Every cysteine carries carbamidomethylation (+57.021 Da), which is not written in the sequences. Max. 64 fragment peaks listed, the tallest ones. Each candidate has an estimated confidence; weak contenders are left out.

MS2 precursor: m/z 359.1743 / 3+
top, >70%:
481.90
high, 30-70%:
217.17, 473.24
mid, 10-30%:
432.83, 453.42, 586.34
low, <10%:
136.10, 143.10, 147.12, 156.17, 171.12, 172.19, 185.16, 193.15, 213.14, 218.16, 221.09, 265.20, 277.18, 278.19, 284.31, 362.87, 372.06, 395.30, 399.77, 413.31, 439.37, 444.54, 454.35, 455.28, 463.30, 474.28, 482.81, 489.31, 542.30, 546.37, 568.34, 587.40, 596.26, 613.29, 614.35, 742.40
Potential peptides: {"LGYEAEEHK": "99%"}
Mods: none
Monoisotopic mass: 1074.4982 Da
Precursor mass error: +2.7 ppm
Cleavages seen: 4 of 8
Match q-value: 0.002
From protein: Phenylalanine--tRNA ligase beta subunit (pheT, Q6MMJ1)
Measured neutral mass: 1074.501 Da
Residues the ladder does not order: Y3-E4, A5-E6, E7-K9
Ions assigned:
b2: 171.12
y3: 413.31
y7++: 453.42
y8++: 481.90
y5: 613.29
y5 isotope: 614.35

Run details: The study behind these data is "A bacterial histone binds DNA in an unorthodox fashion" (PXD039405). Proteins were subjected to digestion with trypsin. Ion dissociation was performed by CID. Fragment tolerance: 0.5 m/z.